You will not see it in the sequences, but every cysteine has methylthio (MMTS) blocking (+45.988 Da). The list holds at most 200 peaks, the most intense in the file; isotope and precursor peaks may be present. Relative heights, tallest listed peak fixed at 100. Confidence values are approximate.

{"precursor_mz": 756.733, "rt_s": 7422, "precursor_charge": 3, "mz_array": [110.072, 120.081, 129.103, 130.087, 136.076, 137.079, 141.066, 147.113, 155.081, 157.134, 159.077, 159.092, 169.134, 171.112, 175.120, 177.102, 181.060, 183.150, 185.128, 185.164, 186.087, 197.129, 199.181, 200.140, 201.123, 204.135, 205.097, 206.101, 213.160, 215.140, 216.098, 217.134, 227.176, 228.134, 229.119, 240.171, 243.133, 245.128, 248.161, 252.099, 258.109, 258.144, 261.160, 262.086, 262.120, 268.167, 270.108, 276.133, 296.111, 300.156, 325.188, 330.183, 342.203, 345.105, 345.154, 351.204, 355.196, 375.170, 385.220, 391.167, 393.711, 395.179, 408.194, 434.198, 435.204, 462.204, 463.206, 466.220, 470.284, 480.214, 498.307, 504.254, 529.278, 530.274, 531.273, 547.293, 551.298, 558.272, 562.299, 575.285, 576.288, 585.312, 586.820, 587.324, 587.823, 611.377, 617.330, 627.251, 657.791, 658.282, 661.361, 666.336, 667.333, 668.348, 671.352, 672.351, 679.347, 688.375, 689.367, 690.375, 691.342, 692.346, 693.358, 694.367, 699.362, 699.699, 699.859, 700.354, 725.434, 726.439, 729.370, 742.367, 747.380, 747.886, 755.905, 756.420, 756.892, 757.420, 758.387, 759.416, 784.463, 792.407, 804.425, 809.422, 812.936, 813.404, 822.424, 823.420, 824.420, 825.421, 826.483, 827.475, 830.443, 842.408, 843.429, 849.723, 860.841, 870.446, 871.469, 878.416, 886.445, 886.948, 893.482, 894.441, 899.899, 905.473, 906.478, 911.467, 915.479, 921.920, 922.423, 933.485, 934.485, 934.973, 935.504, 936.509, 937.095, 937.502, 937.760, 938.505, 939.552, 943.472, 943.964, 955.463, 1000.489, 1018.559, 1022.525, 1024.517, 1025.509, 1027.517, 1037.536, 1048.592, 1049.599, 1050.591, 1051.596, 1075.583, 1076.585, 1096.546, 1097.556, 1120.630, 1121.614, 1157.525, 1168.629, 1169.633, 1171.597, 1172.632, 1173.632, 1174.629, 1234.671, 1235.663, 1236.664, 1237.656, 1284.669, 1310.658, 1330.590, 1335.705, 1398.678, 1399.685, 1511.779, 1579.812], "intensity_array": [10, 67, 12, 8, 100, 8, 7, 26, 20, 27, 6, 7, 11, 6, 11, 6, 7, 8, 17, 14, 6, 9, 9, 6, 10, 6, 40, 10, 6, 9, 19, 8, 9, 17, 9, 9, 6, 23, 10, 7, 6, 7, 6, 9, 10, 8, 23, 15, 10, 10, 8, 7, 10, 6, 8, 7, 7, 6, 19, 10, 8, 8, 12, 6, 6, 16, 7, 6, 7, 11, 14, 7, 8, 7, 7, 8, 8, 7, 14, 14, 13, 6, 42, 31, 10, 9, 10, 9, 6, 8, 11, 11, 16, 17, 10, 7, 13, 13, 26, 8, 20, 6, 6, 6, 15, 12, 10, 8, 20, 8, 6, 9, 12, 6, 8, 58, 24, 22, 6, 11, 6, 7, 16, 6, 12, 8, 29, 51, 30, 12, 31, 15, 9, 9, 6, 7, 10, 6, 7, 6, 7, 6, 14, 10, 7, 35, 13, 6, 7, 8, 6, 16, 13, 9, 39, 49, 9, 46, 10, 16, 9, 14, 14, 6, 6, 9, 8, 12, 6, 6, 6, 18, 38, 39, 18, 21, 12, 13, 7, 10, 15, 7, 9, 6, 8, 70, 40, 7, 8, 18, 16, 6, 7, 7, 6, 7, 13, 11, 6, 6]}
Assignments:
m/z 147.11: y1
m/z 562.30: y4
m/z 691.34: y5
m/z 804.43: y6
m/z 905.47: y7
m/z 1018.56: y8
m/z 1075.58: y9
m/z 1172.63: y10
m/z 586.82: y10(2+)
m/z 1335.71: y11
m/z 668.35: y11(2+)
m/z 1579.81: y13
m/z 228.13: b2
m/z 689.37: b7
m/z 933.49: b9
m/z 1096.55: b10
m/z 129.10: y1-18
m/z 130.09: y1-17
m/z 258.14: y2-17
m/z 393.71: y6-18(2+)
m/z 558.27: b6-18
m/z 671.35: b7-18
m/z 915.48: b9-18
m/z 200.14: a2
m/z 262.12: FGG internal
m/z 268.17: GIP internal
m/z 325.19: GGIP internal
m/z 408.19: PFY internal
m/z 120.08: immonium F
m/z 136.08: immonium Y
m/z 159.09: immonium W
m/z 137.08: immonium Y isotope
m/z 587.32: y10(2+) isotope
m/z 587.82: y10(2+) 2nd isotope
m/z 672.35: b7-18 isotope
m/z 690.38: b7 isotope
m/z 692.35: y5 isotope
m/z 906.48: y7 isotope
m/z 934.49: b9 isotope
m/z 1076.59: y9 isotope
m/z 1097.56: b10 isotope
m/z 1173.63: y10 isotope
m/z 1174.63: y10 2nd isotope
Candidate sequences:
1. VQSFGGIPFYPGITLETWQK (0.99)
Modifications: none
Intensity explained: 30%
Bond coverage: 11 of 19
Protein: Macrophage-expressed gene 1 protein (Mpeg1, Q9WV57)
Protein's organism: Rattus norvegicus
Precursor neutral mass: 2267.177 Da

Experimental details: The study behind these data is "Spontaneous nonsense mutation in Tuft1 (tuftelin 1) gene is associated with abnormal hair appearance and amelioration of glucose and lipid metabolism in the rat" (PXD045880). Material from Rattus norvegicus was analysed. Sample conditions: strain: BXH6 recombinant inbred; material: liver; genotype: Tuft1 nonsense mutant. Protein digestion was performed with trypsin. Instrument = Orbitrap Exploris 480; fragmentation = HCD.